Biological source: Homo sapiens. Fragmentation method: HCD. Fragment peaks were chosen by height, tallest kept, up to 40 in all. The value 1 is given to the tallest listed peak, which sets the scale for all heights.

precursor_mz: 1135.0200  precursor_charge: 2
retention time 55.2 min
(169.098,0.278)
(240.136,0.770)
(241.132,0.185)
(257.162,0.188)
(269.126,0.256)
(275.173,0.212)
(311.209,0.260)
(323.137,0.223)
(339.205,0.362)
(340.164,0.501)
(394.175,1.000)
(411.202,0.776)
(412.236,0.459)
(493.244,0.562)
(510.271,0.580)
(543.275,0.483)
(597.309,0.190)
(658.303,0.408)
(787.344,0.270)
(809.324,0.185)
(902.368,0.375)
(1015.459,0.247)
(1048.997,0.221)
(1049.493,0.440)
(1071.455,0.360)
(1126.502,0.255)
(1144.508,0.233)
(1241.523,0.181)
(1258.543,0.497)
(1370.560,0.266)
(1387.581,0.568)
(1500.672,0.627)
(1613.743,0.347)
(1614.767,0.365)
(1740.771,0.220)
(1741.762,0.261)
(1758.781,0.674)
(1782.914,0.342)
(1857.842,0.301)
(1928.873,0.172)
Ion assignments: 275.173 = y2; 412.236 = y3; 543.275 = y4; 658.303 = y5; 787.344 = y6; 902.368 = y7; 1015.459 = y8; 1144.508 = y9; 1258.543 = y10; 1387.581 = y11; 1500.672 = y12; 1613.743 = y13; 1857.842 = b16; 257.162 = y2-H2O; 1241.523 = y10-NH3; 1370.560 = y11-NH3; 1126.502 = precursor-NH3(2+); 240.136 = internal PAA; 339.205 = internal PAAV
What it could be: {"[Carbamyl]-NPAAVC[Carbamidomethyl]LLENELDEDMHQK": 0.99}
Chemical formula: C93H149N27O35S2 | Source protein: Phenazine biosynthesis-like domain-containing protein (PBLD, P30039) | Location: 19-37 | Species: Homo sapiens | Order not shown by the fragments: N1-C6, Q18-K19